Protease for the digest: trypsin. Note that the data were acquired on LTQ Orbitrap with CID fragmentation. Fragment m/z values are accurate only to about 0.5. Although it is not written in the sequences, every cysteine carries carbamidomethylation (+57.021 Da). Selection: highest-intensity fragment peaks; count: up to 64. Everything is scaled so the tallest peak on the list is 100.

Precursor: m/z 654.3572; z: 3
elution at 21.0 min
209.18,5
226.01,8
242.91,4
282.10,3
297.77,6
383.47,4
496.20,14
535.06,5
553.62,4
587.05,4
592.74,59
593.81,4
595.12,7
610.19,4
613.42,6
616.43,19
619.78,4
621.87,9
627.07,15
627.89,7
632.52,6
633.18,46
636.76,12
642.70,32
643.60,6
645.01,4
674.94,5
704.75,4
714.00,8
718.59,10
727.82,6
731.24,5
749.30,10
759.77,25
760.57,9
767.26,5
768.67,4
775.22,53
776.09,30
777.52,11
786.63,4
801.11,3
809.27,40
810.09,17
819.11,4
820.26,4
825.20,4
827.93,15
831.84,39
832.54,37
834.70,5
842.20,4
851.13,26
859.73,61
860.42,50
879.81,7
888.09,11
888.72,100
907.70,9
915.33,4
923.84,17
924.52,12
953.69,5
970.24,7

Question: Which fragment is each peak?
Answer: {"y6": 749.30, "y8^2": 496.20, "y11^2": 674.94, "y13^2": 759.77, "y14^2": 809.27, "y15^2": 859.73, "y16^2": 923.84, "y16^3": 616.43, "b6": 613.42, "b13^2": 714.00, "y15-H2O^2": 851.13}

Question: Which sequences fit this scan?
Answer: NKTVGIIEDNKVDQIM(+15.99)K
Estimated probability: 0.99
Other contenders: none close